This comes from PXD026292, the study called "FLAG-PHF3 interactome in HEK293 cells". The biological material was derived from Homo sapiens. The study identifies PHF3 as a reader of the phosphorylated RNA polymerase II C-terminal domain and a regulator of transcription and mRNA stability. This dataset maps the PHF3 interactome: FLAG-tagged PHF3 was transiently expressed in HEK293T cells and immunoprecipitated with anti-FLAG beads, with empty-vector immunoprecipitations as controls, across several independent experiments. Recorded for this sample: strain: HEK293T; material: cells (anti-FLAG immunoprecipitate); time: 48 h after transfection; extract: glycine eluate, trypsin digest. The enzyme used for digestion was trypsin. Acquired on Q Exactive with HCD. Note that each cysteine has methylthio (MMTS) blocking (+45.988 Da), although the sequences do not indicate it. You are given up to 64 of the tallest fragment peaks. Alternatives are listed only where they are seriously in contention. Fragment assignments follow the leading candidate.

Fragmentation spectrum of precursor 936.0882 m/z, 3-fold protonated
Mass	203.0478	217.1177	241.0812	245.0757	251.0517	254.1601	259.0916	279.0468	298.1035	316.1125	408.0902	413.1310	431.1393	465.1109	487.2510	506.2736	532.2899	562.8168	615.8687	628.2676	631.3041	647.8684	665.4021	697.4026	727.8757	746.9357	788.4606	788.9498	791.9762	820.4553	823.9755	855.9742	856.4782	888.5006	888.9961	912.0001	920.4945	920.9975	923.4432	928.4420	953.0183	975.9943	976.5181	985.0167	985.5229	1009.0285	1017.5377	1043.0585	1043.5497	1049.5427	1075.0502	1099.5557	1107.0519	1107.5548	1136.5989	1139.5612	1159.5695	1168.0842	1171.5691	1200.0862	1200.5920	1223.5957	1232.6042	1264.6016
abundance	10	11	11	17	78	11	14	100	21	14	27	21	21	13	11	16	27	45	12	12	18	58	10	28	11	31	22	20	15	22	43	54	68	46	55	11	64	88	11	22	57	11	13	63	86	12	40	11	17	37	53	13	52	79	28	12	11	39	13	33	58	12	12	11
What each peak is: 532.2899 [y4], 506.2736 [y8++], 562.8168 [y9++], 647.8684 [y11++], 697.4026 [y12++], 746.9357 [y13++], 820.4553 [y14++], 855.9742 [y15++], 920.4945 [y16++], 985.0167 [y17++], 1049.5427 [y18++], 1107.0519 [y19++], 1171.5691 [y20++], 1200.0862 [y21++], 1264.6016 [y22++], 279.0468 [b2], 408.0902 [b3], 465.1109 [b4], 615.8687 [y11-CH4SO++], 665.4021 [y12-CH4SO++], 788.4606 [y14-CH4SO++], 823.9755 [y15-CH4SO++], 888.5006 [y16-CH4SO++], 953.0183 [y17-CH4SO++], 1017.5377 [y18-CH4SO++], 1075.0502 [y19-CH4SO++], 1168.0842 [y21-CH4SO++], 1232.6042 [y22-CH4SO++], 251.0517 [a2], 241.0812 [internal EE-H2O], 245.0757 [internal ED], 254.1601 [internal PR], 259.0916 [internal EE], 298.1035 [internal EEG-H2O], 316.1125 [internal EEG], 431.1393 [internal EGED], 856.4782 [y15++ isotope], 888.9961 [y16-CH4SO++ isotope], 920.9975 [y16++ isotope], 985.5229 [y17++ isotope], 1107.5548 [y19++ isotope], 1200.5920 [y21++ isotope]
Leading candidate: CEEGEDEEEAM[Oxidation]VVAVIPRPEPM[Oxidation]LR
Certainty: near certain
PTMs: oxidation on M11 and oxidation on M22; Chemical formula: C115H188N30O43S4; Error: +3.5 ppm; Protein: Spindlin interactor and repressor of chromatin-binding protein (SPINDOC, Q9BUA3); Precursor neutral mass: 2805.243 Da; Order not fixed by the main ion series: C1-E2, A14-V15, P17-E20, P21-R24